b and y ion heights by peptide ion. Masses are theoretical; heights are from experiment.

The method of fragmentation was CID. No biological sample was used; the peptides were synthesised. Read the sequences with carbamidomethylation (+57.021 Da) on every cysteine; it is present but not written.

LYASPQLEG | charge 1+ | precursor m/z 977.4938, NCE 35
m=435.224;h=3 [b(4)] m=543.277;h=100 [y(5)] m=630.309;h=20 [y(6)]
m=660.335;h=11 [b(6)] m=701.346;h=7 [y(7)] m=773.419;h=41 [b(7)]
m=902.462;h=70 [b(8)]

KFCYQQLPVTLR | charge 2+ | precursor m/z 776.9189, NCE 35
m=276.171;h=3 [b(2)] m=288.203;h=3 [y(2)] m=389.251;h=11 [y(3)]
m=436.201;h=3 [b(3)] m=488.319;h=3 [y(4)] m=533.263;h=2 [b(8)^2+]
m=559.322;h=1 [y(9)^2+] m=582.797;h=2 [b(9)^2+] m=585.372;h=100 [y(5)]
m=599.265;h=6 [b(4)] m=633.321;h=5 [b(10)^2+] m=639.337;h=3 [y(10)^2+]
m=689.863;h=1 [b(11)^2+] m=698.456;h=39 [y(6)] m=712.871;h=13 [y(11)^2+]
m=727.323;h=11 [b(5)] m=826.515;h=32 [y(7)] m=855.382;h=7 [b(6)]
m=954.573;h=29 [y(8)] m=968.466;h=31 [b(7)] m=1065.519;h=1 [b(8)]
m=1117.636;h=35 [y(9)] m=1164.587;h=9 [b(9)] m=1265.635;h=3 [b(10)]
m=1277.667;h=35 [y(10)] m=1378.719;h=7 [b(11)] m=1424.735;h=18 [y(11)]

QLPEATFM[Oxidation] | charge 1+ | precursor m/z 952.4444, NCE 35
m=313.122;h=3 [y(2)] m=414.169;h=5 [y(3)] m=485.206;h=5 [y(4)]
m=539.282;h=5 [b(5)] m=640.330;h=8 [b(6)] m=711.302;h=100 [y(6)]
m=787.398;h=15 [b(7)] m=824.386;h=1 [y(7)]

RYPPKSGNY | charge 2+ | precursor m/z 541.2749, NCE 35
m=182.081;h=6 [y(1)] m=296.124;h=13 [y(2)] m=320.172;h=97 [b(2)]
m=321.690;h=13 [b(5)^2+] m=353.146;h=6 [y(3)] m=393.716;h=87 [b(7)^2+]
m=417.224;h=68 [b(3)] m=440.178;h=35 [y(4)] m=450.738;h=84 [b(8)^2+]
m=463.224;h=58 [y(8)^2+] m=514.277;h=87 [b(4)] m=642.372;h=100 [b(5)]
m=665.325;h=23 [y(6)] m=729.404;h=3 [b(6)] m=762.378;h=84 [y(7)]
m=786.426;h=19 [b(7)] m=925.441;h=35 [y(8)]

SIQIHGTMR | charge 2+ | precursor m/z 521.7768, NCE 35
m=175.119;h=2 [y(1)] m=201.123;h=14 [b(2)] m=301.147;h=9 [y(5)^2+]
m=306.159;h=3 [y(2)] m=329.182;h=37 [b(3)] m=357.689;h=4 [y(6)^2+]
m=407.207;h=6 [y(3)] m=421.719;h=35 [y(7)^2+] m=442.266;h=10 [b(4)]
m=464.229;h=63 [y(4)] m=478.261;h=7 [y(8)^2+] m=579.325;h=22 [b(5)]
m=601.287;h=100 [y(5)] m=636.346;h=3 [b(6)] m=714.372;h=55 [y(6)]
m=737.394;h=2 [b(7)] m=842.430;h=38 [y(7)] m=868.435;h=3 [b(8)]

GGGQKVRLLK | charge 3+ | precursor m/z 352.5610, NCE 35
m=115.050;h=3 [b(2)] m=147.113;h=4 [y(1)] m=172.072;h=1 [b(3)]
m=265.195;h=2 [y(4)^2+] m=300.130;h=3 [b(4)] m=314.729;h=100 [y(5)^2+]
m=342.201;h=5 [b(7)^2+] m=373.281;h=1 [y(3)] m=378.776;h=6 [y(6)^2+]
m=398.743;h=9 [b(8)^2+] m=428.225;h=1 [b(5)] m=442.806;h=4 [y(7)^2+]
m=455.285;h=19 [b(9)^2+] m=471.316;h=25 [y(8)^2+] m=499.827;h=6 [y(9)^2+]
m=628.450;h=1 [y(5)]

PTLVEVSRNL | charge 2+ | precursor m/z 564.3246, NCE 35
m=199.108;h=9 [b(2)] m=246.145;h=7 [y(2)] m=294.677;h=22 [y(5)^2+]
m=312.192;h=19 [b(3)] m=359.198;h=1 [y(6)^2+] m=402.246;h=15 [y(3)]
m=411.260;h=25 [b(4)] m=441.756;h=26 [b(8)^2+] m=465.274;h=2 [y(8)^2+]
m=489.278;h=48 [y(4)] m=498.777;h=100 [b(9)^2+] m=515.798;h=3 [y(9)^2+]
m=540.303;h=24 [b(5)] m=588.346;h=45 [y(5)] m=639.371;h=16 [b(6)]
m=717.389;h=100 [y(6)] m=726.403;h=8 [b(7)] m=816.457;h=62 [y(7)]
m=882.504;h=24 [b(8)] m=929.541;h=43 [y(8)] m=996.547;h=3 [b(9)]
m=1030.589;h=9 [y(9)]

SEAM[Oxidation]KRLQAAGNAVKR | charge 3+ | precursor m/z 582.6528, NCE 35
m=175.119;h=14 [y(1)] m=217.082;h=21 [b(2)] m=288.119;h=7 [b(3)]
m=402.282;h=7 [y(3)] m=473.319;h=7 [y(4)] m=516.269;h=14 [b(9)^2+]
m=551.787;h=7 [b(10)^2+] m=592.355;h=36 [y(11)^2+] m=644.384;h=43 [y(6)]
m=656.402;h=36 [y(12)^2+] m=672.838;h=7 [b(13)^2+] m=715.421;h=36 [y(7)]
m=722.372;h=21 [b(14)^2+] m=729.920;h=36 [y(13)^2+] m=765.438;h=100 [y(14)^2+]
m=786.458;h=79 [y(8)]

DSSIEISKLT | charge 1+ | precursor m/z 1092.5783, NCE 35
m=361.245;h=2 [y(3)] m=448.277;h=5 [y(4)] m=532.225;h=8 [b(5)]
m=561.361;h=3 [y(5)] m=645.309;h=12 [b(6)] m=690.403;h=2 [y(6)]
m=732.341;h=10 [b(7)] m=860.436;h=13 [b(8)] m=890.519;h=1 [y(8)]
m=973.520;h=100 [b(9)] m=977.551;h=10 [y(9)]

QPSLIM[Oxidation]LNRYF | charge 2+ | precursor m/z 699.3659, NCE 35
m=329.150;h=27 [y(2)] m=426.235;h=5 [b(4)] m=430.210;h=9 [y(6)^2+]
m=485.251;h=45 [y(3)] m=486.752;h=5 [y(7)^2+] m=535.295;h=9 [b(9)^2+]
m=539.319;h=18 [b(5)] m=543.294;h=14 [y(8)^2+] m=586.810;h=23 [y(9)^2+]
m=599.294;h=64 [y(4)] m=616.826;h=32 [b(10)^2+] m=635.337;h=14 [y(10)^2+]
m=712.378;h=45 [y(5)] m=799.438;h=5 [b(7)] m=859.413;h=100 [y(6)]
m=913.481;h=5 [b(8)] m=972.497;h=36 [y(7)] m=1085.581;h=9 [y(8)]

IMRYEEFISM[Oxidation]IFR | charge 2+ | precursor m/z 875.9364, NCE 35
m=322.187;h=14 [y(2)] m=401.233;h=35 [b(3)] m=435.271;h=12 [y(3)]
m=529.771;h=2 [y(8)^2+] m=564.296;h=12 [b(4)] m=582.307;h=8 [y(4)]
m=585.287;h=2 [b(9)^2+] m=594.292;h=2 [y(9)^2+] m=658.804;h=6 [b(10)^2+]
m=669.339;h=24 [y(5)] m=675.824;h=4 [y(10)^2+] m=693.339;h=78 [b(5)]
m=715.346;h=6 [b(11)^2+] m=753.874;h=12 [y(11)^2+] m=782.423;h=18 [y(6)]
m=788.881;h=8 [b(12)^2+] m=819.394;h=35 [y(12)^2+] m=822.381;h=100 [b(6)]
m=929.491;h=63 [y(7)] m=969.450;h=16 [b(7)] m=1058.534;h=49 [y(8)]
m=1082.534;h=43 [b(8)] m=1169.566;h=12 [b(9)] m=1187.577;h=14 [y(9)]
m=1316.601;h=12 [b(10)] m=1350.640;h=27 [y(10)] m=1429.685;h=16 [b(11)]
m=1576.754;h=16 [b(12)]

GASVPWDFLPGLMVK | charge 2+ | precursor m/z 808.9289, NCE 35
m=315.166;h=4 [b(4)] m=377.222;h=2 [y(3)] m=644.380;h=24 [y(6)]
m=651.849;h=100 [y(11)^2+] m=701.384;h=4 [y(12)^2+] m=713.325;h=2 [b(7)]
m=744.900;h=3 [y(13)^2+] m=757.464;h=5 [y(7)] m=780.418;h=3 [y(14)^2+]
m=904.532;h=6 [y(8)] m=973.478;h=5 [b(9)] m=1019.559;h=5 [y(9)]
m=1205.639;h=3 [y(10)] m=1240.636;h=2 [b(12)] m=1302.692;h=59 [y(11)]
m=1470.745;h=1 [b(14)]